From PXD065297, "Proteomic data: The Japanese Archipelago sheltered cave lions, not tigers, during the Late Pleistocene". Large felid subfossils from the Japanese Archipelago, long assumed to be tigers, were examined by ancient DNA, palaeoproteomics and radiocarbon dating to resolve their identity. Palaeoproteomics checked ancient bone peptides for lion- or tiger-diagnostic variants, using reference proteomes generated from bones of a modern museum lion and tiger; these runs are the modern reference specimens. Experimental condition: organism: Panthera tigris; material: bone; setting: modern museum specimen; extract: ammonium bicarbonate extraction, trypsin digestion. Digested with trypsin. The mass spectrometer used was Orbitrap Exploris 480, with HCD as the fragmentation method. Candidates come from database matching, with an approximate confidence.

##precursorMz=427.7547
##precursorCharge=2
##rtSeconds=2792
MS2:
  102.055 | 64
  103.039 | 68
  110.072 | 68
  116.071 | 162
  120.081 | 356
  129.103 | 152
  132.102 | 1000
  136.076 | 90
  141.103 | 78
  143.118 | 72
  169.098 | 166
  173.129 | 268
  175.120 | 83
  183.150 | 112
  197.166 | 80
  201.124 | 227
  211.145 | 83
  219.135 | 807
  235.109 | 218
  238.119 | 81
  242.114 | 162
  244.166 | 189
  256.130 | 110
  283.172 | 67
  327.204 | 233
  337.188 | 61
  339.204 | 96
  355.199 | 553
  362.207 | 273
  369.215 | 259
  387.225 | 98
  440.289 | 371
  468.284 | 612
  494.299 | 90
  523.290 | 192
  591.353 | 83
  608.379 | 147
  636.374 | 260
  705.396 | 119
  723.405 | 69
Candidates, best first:
- LPSGLPASL (99%)
Molecular formula: C39H67N9O12
Calculated monoisotopic mass: 853.4909 Da
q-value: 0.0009
Observed mass: 853.495 Da
Order taken from the database: L1-P2, S3-G4, P6-A7
Labelled peaks: 132.102 y1 | 219.135 y2 | 387.225 y4 | 211.145 b2 | 355.199 b4 | 468.284 b5 | 636.374 b7 | 723.405 b8 | 201.124 y2-H2O | 369.215 y4-H2O | 337.188 b4-H2O | 705.396 b8-H2O | 183.150 a2 | 327.204 a4 | 440.289 a5 | 608.379 a7 | 141.103 int(PA-CO) | 169.098 int(PA) | 238.119 int(PAS-H2O) | 242.114 int(PSG) | 256.130 int(PAS) | 339.204 int(GLPA) | 523.290 int(PSGLPA)